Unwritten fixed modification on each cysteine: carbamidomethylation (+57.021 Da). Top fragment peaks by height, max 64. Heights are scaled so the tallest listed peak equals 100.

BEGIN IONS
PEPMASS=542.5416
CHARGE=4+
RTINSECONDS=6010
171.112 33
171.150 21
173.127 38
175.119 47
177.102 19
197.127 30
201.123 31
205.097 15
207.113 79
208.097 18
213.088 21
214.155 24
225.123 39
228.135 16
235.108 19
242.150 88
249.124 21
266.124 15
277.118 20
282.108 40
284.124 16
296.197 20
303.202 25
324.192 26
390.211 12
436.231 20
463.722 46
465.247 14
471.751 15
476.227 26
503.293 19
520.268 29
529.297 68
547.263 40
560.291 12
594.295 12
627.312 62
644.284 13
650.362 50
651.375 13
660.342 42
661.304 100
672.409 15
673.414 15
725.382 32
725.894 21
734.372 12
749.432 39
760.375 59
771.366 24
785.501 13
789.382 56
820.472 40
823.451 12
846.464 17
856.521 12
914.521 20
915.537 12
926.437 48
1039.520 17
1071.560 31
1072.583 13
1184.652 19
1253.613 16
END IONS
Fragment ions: {"173.127": "a2", "175.119": "y1", "201.123": "b2", "390.211": "y3", "503.293": "y4", "650.362": "y5", "725.382": "y13^2+", "749.432": "y6", "820.472": "y7", "1071.560": "y10", "1184.652": "y11"}
What it could be:
1. LSFEAGIHQLGGHAVFLNTR: 99%
Formula: C98H151N29O27; Monoisotopic mass: 2166.1334 Da; Precursor error: +1.8 ppm; Matched intensity: 19%; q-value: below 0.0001; Protein match: Ornithine carbamoyltransferase (argF, Q1LJA1); Location: 61-80; Taxon: Cupriavidus metallidurans; Observed mass: 2166.137 Da

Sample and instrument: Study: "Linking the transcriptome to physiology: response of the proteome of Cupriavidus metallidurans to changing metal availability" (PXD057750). Sampled organism(s): Cupriavidus metallidurans CH34. Digestion: trypsin. Run on Orbitrap Exploris 480, fragmented with HCD.